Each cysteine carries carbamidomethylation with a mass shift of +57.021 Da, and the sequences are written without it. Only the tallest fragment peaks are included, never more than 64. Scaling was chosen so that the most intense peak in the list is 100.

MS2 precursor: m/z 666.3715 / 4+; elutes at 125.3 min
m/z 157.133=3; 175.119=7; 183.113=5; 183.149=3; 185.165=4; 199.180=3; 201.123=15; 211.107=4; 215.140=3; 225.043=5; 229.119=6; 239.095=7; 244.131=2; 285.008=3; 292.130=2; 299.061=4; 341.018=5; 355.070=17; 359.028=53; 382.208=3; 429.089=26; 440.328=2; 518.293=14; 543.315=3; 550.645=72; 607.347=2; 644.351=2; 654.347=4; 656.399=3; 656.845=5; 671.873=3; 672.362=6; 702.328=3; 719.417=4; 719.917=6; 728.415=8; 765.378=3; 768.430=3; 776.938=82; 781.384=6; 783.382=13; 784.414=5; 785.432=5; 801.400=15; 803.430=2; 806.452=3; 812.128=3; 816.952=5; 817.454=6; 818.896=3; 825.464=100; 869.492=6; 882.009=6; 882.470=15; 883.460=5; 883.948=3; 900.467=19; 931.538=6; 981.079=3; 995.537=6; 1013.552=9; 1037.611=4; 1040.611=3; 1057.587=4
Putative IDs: {"EVETDKVVIPPIERPLSETLIER": "confident, 98%"}
Modifications: none; Calculated mass: 2661.4589 Da; Error: -0.8 ppm; Bond coverage: 11 of 22; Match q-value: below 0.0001; Source protein: sulfiredoxin (aq_499, O66789); Taxon: Aquifex aeolicus
Matched peaks: 175.12 (y1), 201.12 (a2), 211.11 (b2-H2O), 215.14 (int. TL), 229.12 (b2), 244.13 (int. DK), 518.29 (y13^3), 550.65 (y14^3), 607.35 (y10^2), 671.87 (y11^2), 702.33 (b6), 719.42 (y12-H2O^2), 719.92 (y12-H2O^2 iso1), 728.42 (y12^2), 768.43 (y13-NH3^2), 776.94 (y13^2), 783.38 (b7-H2O), 801.40 (b7), 812.13 (y21^3), 816.95 (y14-NH3^2), 817.45 (y14-NH3^2 iso1), 825.46 (y14^2), 882.01 (y15^2), 882.47 (b8-H2O), 900.47 (b8), 931.54 (y16^2), 981.08 (y17^2), 995.54 (b9-H2O), 1013.55 (b9), 1057.59 (y9)

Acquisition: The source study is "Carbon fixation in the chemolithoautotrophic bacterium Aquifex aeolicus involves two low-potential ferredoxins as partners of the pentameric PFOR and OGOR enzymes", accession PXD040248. Sampled organism(s): Aquifex aeolicus. Recorded for this sample: strain: VF5; material: cells; medium: SME mineral medium with H2/CO2 and thiosulfate; time: late exponential phase; extract: soluble fraction. Digestion was done with trypsin. MS instrument: Q Exactive | fragmentation: HCD.